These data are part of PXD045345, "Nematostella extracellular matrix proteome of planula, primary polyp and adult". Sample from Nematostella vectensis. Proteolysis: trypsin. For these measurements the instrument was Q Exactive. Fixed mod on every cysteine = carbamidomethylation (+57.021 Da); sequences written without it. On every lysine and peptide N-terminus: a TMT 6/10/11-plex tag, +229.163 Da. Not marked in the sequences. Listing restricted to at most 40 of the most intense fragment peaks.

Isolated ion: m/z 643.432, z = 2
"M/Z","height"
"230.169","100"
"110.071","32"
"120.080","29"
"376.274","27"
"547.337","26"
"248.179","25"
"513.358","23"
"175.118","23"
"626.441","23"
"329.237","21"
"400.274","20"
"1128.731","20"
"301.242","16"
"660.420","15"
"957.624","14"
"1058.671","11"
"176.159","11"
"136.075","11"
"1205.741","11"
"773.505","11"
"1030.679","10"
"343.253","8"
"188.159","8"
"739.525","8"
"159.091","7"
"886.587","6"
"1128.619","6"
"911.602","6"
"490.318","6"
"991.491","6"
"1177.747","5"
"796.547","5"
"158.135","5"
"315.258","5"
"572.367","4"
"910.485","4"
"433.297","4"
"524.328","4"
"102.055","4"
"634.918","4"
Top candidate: VALLIGNK, probability 0.99
Chemical formula: C54[13C]8H110N12[15N]2O14; Matched intensity: 56%; Cleavages seen: 7 of 7; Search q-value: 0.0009; Order taken from the database: none
Peak annotations: 230.169 [whole tag]; 301.242 [a(1)]; 329.237 [b(1)]; 376.274 [y(1)]; 400.274 [b(2)]; 490.318 [y(2)]; 513.358 [b(3)]; 547.337 [y(3)]; 626.441 [b(4)]; 634.918 [precursor-NH3++]; 660.420 [y(4)]; 739.525 [b(5)]; 773.505 [y(5)]; 796.547 [b(6)]; 886.587 [y(6)]; 957.624 [y(7)]